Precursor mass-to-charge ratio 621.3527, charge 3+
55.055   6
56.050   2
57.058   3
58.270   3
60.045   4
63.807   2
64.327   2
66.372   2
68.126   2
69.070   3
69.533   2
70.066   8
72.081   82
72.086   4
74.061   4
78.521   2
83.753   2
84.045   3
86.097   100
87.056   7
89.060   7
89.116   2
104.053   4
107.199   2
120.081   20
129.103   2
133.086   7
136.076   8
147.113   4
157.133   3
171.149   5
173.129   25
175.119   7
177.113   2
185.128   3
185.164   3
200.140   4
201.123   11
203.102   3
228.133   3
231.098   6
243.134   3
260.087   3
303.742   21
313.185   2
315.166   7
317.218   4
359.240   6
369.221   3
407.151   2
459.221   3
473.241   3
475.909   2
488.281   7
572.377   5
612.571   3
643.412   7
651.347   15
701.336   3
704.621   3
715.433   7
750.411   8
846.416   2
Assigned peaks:
175.12 y1 +R
359.24 y3 +AL
488.28 y4 +E
651.35 y5 +Y
750.41 y6 +V
201.12 b2 +SL
315.17 b3 +N
60.05 a1
173.13 a2
157.13 int. AI-CO
185.13 int. AI
200.14 int. LN-CO
228.13 int. LN
72.08 immonium V
74.06 immonium T
84.05 immonium E-H2O
86.10 immonium L/I
87.06 immonium N
136.08 immonium Y
First choice: SLNLSNTVAIVVYEALR (confidence 0.90)
Modified residues: none | Mass error: +2.9 ppm | Bonds covered: 7 of 16 | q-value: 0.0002 | Protein's organism: Fructobacillus tropaeoli | Measured neutral mass: 1861.036 Da
Apparently also in the isolation window: TEIEEVFSGDIAAAIGLK/3 at m/z 621.66, with y1 147.11, b2 231.10, y3 317.22, y6 572.38, y7 643.41, b6 701.34

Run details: Organism: Fructobacillus tropaeoli. The sample: strain: CRL 2034; material: cell-free extract; medium: MRSf; time: 24 h growth; extract: size-exclusion chromatography selenium peak fraction, trypsin digest. Digestion was done with trypsin. Mass spectrometer Q Exactive HF, fragmentation HCD.